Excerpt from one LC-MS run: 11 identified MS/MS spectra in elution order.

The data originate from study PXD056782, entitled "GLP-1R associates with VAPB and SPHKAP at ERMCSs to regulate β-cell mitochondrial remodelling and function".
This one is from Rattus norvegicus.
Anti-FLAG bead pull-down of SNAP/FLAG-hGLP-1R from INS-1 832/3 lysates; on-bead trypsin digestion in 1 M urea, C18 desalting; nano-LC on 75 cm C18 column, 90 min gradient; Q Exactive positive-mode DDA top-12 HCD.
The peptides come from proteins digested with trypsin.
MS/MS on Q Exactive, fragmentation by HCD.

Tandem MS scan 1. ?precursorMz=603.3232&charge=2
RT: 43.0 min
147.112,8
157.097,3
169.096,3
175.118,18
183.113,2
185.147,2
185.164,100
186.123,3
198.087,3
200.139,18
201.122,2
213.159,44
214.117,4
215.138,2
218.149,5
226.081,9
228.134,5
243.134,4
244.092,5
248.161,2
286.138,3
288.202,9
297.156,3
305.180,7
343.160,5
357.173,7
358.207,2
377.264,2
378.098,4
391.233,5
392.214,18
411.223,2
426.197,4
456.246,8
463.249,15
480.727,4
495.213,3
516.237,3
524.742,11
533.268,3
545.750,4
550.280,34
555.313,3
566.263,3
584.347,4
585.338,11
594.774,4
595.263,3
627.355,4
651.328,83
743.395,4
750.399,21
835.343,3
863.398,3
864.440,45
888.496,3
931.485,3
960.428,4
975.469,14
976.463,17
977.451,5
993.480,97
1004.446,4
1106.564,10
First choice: VIENVTSASSAK (confident)
Identified fragments: y1 at 147.112; a2 at 185.164; internal-NV-CO at 186.123; y2-H2O at 200.139; y2-NH3 at 201.122; b2 at 213.159; internal-NV at 214.117; internal-IE-CO at 215.138; y2 at 218.149; internal-EN-H2O at 226.081; internal-IE at 243.134; internal-EN at 244.092; y3 at 305.180; internal-ENV at 343.160; internal-IEN at 357.173; y4 at 392.214; b4 at 456.246; y5 at 463.249; y6 at 550.280; b5 at 555.313; y7 at 651.328; b7 at 743.395; y8 at 750.399; y9 at 864.440; y10-H2O at 975.469; y10-NH3 at 976.463; y10 at 993.480; y11 at 1106.564

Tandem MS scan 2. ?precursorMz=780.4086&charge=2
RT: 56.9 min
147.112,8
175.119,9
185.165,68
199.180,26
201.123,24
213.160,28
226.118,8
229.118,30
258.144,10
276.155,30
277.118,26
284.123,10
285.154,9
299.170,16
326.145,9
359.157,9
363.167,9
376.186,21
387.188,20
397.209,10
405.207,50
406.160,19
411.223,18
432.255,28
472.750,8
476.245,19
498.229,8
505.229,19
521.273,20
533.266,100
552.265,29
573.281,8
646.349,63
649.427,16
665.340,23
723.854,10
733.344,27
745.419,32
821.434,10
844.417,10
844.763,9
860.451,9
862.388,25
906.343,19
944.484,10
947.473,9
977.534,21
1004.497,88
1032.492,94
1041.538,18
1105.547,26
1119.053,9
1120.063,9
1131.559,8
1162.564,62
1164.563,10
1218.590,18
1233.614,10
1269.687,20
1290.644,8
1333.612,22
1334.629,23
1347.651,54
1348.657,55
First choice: LVGGAGTGSDVLGAGNSK (confident)
Identified fragments: y1 at 147.112; a2 at 185.165; b2 at 213.160; internal-VGGA at 285.154; internal-LGAG at 299.170; internal-GSDV at 359.157; y4 at 405.207; y5 at 476.245; y6 at 533.266; y13-NH3^2+ at 573.281; y7 at 646.349; y17^2+ at 723.854; y8 at 745.419; y9 at 860.451; y10 at 947.473; y11 at 1004.497; y12 at 1105.547; y13 at 1162.564; y14 at 1233.614; y16 at 1347.651; y16 isotope at 1348.657

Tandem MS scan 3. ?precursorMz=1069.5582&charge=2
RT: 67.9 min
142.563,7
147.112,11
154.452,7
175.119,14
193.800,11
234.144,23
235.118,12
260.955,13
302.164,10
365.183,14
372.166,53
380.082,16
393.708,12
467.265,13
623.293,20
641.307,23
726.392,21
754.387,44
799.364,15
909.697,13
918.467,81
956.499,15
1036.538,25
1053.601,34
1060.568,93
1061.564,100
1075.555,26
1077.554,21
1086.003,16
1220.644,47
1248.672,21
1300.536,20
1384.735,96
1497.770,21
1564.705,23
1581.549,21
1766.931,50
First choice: FSHPTALPQQIPSQQLMSK (fairly confident)
Identified fragments: y1 at 147.112; y2 at 234.144; internal-HP at 235.118; y3 at 365.183; b3 at 372.166; b6-H2O at 623.293; b6 at 641.307; a7 at 726.392; b7 at 754.387; y8 at 918.467; parent-H2O^2+ at 1060.568; b11 at 1220.644; y12 at 1384.735; y16 at 1766.931

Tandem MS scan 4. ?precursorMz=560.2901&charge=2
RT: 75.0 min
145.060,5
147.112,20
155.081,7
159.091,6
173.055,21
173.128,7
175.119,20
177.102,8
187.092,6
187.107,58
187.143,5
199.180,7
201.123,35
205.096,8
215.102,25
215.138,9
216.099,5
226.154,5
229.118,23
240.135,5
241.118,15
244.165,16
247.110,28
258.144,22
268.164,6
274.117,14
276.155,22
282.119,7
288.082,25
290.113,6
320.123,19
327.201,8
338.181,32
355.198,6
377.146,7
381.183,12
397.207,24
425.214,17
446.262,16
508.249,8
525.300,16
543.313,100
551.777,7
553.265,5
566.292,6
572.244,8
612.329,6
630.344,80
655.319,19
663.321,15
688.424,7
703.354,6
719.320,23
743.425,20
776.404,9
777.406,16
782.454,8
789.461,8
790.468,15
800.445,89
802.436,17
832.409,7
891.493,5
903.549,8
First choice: DGFGLSPGIEK (confident)
Identified fragments: a2 at 145.060; y1 at 147.112; internal-PG at 155.081; b2 at 173.055; internal-LS-CO at 173.128; internal-GF-CO at 177.102; internal-LS at 201.123; internal-GF at 205.096; y2-H2O at 258.144; internal-PGI at 268.164; y2 at 276.155; b3 at 320.123; internal-GLSP at 355.198; b4 at 377.146; internal-PGIE at 397.207; y4 at 446.262; y5-H2O at 525.300; y5 at 543.313; parent-NH3^2+ at 551.777; y6-H2O at 612.329; y6 at 630.344; y7 at 743.425; y8 at 800.445

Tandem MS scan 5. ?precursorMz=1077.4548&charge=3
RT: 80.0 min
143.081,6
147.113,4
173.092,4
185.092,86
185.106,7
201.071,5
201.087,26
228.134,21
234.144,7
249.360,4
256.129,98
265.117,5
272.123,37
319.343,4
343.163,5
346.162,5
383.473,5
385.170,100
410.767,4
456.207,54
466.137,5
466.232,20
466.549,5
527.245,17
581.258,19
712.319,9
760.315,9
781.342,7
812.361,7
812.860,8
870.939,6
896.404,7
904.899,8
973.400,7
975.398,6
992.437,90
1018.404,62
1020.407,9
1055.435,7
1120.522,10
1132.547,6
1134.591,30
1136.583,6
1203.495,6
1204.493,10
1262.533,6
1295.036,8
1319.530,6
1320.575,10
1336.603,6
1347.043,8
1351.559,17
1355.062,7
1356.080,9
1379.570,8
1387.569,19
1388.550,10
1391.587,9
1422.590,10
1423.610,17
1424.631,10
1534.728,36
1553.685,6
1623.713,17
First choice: [Acetyl]-AAAEAANCIM[Oxidation]EVSCGQAESSEKPNAEDMTSK (confident)
Identified fragments: internal-AA at 143.081; y1 at 147.113; internal-AE-CO at 173.092; b2 at 185.092; internal-AE at 201.087; a3 at 228.134; y2 at 234.144; b3 at 256.129; internal-AAE at 272.123; internal-AAEA at 343.163; b4 at 385.170; b5 at 456.207; y4 at 466.232; b6 at 527.245; y5 at 581.258; y13^2+ at 712.319; y7 at 781.342; y15^2+ at 812.361; y15^2+ isotope at 812.860; y17^2+ at 904.899; y9-NH3 at 975.398; y9 at 992.437; y10 at 1120.522; y12 at 1336.603; y26-NH3^2+ at 1379.570; y15 at 1623.713

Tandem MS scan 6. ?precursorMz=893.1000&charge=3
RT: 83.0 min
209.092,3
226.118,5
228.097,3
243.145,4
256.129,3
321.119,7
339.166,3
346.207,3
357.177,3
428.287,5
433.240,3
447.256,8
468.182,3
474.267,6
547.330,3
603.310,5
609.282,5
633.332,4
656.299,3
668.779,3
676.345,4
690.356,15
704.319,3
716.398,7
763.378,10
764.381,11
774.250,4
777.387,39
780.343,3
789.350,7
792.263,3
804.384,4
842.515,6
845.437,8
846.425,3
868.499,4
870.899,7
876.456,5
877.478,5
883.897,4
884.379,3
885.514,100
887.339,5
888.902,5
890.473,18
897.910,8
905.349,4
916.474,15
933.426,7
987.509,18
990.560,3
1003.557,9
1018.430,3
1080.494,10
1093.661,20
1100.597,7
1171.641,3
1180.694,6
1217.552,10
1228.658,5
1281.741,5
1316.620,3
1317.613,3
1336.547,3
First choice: NKSEDSTKDDTDLGALAAEIEGAGAAK (fairly confident)
Identified fragments: b2-NH3 at 226.118; b2 at 243.145; y4 at 346.207; y6 at 474.267; y7 at 603.310; b12^2+ at 668.779; y8 at 716.398; b15-H2O^2+ at 780.343; b15^2+ at 789.350; y9 at 845.437; y10 at 916.474; y11 at 987.509; y12 at 1100.597; y13 at 1171.641; y14 at 1228.658; b12 at 1336.547

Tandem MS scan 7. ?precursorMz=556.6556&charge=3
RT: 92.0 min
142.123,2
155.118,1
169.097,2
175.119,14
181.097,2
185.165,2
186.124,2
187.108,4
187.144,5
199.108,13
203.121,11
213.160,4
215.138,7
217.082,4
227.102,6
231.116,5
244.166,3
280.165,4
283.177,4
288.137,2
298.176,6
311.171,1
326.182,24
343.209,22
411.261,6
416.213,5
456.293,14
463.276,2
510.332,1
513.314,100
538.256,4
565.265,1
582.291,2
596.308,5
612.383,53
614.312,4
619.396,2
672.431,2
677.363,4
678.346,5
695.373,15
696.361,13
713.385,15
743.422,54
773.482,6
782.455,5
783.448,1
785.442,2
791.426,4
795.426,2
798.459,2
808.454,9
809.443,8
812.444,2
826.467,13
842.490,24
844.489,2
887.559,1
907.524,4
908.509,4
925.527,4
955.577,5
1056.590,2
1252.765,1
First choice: LTNSPTVIVMVGLPAR (confident)
Identified fragments: internal-PA at 169.097; y1 at 175.119; internal-PT-H2O at 181.097; internal-VI-CO at 185.165; a2 at 187.144; internal-PT at 199.108; internal-VM-CO at 203.121; internal-VI at 213.160; b2 at 215.138; internal-VM at 231.116; internal-PTV-H2O at 280.165; internal-MVG at 288.137; internal-PTV at 298.176; b3-H2O at 311.171; y3-NH3 at 326.182; y3 at 343.209; internal-PTVI at 411.261; b4 at 416.213; y4 at 456.293; internal-PTVIV at 510.332; y5 at 513.314; b6-H2O at 596.308; y6 at 612.383; b6 at 614.312; b7-H2O at 695.373; b7-NH3 at 696.361; b7 at 713.385; y7 at 743.422; b8-H2O at 808.454; b8-NH3 at 809.443; b8 at 826.467; y8 at 842.490; b9-H2O at 907.524; b9-NH3 at 908.509; b9 at 925.527; y9 at 955.577

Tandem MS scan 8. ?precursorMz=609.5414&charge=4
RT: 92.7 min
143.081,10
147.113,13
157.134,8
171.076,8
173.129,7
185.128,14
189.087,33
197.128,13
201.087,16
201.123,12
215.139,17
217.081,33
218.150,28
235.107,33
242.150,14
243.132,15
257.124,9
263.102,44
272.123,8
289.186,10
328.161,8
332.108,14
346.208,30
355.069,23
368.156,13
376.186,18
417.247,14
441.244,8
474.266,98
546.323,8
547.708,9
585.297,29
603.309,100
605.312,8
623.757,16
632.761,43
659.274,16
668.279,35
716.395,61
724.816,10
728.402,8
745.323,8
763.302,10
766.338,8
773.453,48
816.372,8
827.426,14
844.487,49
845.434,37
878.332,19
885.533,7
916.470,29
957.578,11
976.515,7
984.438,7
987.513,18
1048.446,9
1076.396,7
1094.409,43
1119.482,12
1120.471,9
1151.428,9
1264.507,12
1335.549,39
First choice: SEDSTKDDTDLGALAAEIEGAGAAK (confident)
Identified fragments: internal-AA at 143.081; y1 at 147.113; internal-AL-CO at 157.134; internal-AL at 185.128; a2 at 189.087; internal-AE at 201.087; y2-NH3 at 201.123; internal-EI-CO at 215.139; b2 at 217.081; y2 at 218.150; internal-LGA at 242.150; internal-EI at 243.132; internal-GAGA at 257.124; internal-AAE at 272.123; y3 at 289.186; b3 at 332.108; y4 at 346.208; y5 at 417.247; y6 at 474.266; b10^2+ at 547.708; y7-H2O at 585.297; y7 at 603.309; b12-H2O^2+ at 623.757; b12^2+ at 632.761; b13-H2O^2+ at 659.274; b13^2+ at 668.279; y8 at 716.395; b14^2+ at 724.816; b7 at 763.302; y9-H2O at 827.426; y9 at 845.434; b8 at 878.332; y10 at 916.470; y11 at 987.513; b10-H2O at 1076.396; b10 at 1094.409; b12 at 1264.507; b13 at 1335.549

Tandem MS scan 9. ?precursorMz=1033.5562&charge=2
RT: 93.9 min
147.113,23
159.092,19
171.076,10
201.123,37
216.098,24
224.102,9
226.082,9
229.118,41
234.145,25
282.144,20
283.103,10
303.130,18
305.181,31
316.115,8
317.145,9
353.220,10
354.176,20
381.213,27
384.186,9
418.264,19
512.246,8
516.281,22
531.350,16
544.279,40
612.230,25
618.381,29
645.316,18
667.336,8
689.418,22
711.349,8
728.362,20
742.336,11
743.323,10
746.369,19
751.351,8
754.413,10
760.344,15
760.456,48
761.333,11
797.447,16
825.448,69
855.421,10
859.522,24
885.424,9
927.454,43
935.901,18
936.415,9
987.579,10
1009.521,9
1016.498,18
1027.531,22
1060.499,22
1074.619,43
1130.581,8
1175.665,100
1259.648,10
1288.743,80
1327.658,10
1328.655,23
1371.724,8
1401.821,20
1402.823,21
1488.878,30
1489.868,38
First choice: SSSTNTSLLTSQVAASLLASK (confident)
Identified fragments: y1 at 147.113; y2 at 234.145; internal-STN at 303.130; y3 at 305.181; internal-TNT at 317.145; y4 at 418.264; y5 at 531.350; y6 at 618.381; y7 at 689.418; b8-H2O at 760.344; y8 at 760.456; b8-NH3 at 761.333; y9 at 859.522; y10 at 987.579; y11 at 1074.619; y12 at 1175.665; y13 at 1288.743; y14 at 1401.821; y14 isotope at 1402.823

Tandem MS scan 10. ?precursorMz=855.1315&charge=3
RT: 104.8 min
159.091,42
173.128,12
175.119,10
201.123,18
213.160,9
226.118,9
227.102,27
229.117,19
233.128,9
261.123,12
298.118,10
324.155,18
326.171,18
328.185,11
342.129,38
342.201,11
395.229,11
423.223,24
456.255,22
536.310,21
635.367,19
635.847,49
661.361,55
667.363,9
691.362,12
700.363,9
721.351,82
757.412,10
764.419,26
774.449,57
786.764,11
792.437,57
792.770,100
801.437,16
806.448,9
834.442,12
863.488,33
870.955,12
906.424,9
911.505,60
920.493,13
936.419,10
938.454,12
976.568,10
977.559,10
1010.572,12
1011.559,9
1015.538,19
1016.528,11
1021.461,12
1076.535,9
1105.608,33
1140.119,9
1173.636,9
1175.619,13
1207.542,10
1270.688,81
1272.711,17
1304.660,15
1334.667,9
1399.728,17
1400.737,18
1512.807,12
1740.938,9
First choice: STPPEVIVEVLEPYVHLTTANVR (confident)
Identified fragments: y1 at 175.119; internal-PPE at 324.155; internal-PEV at 326.171; internal-VEV at 328.185; internal-EVI at 342.201; internal-PPEV at 423.223; y8^2+ at 456.255; internal-PPEVI at 536.310; y11^2+ at 635.847; y6 at 661.361; internal-PEVIVE at 667.363; y12-H2O^2+ at 691.362; y12^2+ at 700.363; y7-NH3 at 757.412; y7 at 774.449; y21^3+ at 792.437; y21^3+ isotope at 792.770; y14^2+ at 806.448; y15^2+ at 870.955; y8 at 911.505; y16^2+ at 920.493; y9 at 1010.572; y10 at 1173.636; y11 at 1270.688; y12 at 1399.728; y12 isotope at 1400.737; y13 at 1512.807; y15 at 1740.938

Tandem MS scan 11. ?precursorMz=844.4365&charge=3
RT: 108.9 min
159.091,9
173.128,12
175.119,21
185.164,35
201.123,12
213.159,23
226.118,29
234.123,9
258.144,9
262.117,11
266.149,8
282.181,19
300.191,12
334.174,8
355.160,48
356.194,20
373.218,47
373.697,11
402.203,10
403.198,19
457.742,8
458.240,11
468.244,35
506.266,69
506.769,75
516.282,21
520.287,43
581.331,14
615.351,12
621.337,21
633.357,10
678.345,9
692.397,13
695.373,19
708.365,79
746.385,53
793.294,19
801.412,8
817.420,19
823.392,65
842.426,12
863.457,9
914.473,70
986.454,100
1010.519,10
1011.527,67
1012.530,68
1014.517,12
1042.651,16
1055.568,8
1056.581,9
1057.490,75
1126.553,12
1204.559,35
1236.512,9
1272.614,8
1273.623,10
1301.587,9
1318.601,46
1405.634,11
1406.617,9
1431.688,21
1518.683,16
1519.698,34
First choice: LVSIGYPQELLNFAYDSTFPTR (confident)
Identified fragments: internal-SI-CO at 173.128; y1 at 175.119; a2 at 185.164; internal-SI at 201.123; b2 at 213.159; internal-PQ at 226.118; internal-NF-CO at 234.123; internal-SIG at 258.144; internal-NF at 262.117; b3-H2O at 282.181; b3 at 300.191; internal-IGY at 334.174; internal-PQE at 355.160; y3-NH3 at 356.194; y3 at 373.218; y7-H2O^2+ at 403.198; internal-PQEL at 468.244; y4 at 520.287; internal-PQELL at 581.331; b6-H2O at 615.351; y5 at 621.337; b6 at 633.357; internal-PQELLN at 695.373; y6 at 708.365; y7 at 823.392; y8 at 986.454; y9 at 1057.490; y10 at 1204.559; y11-NH3 at 1301.587; y11 at 1318.601; y12 at 1431.688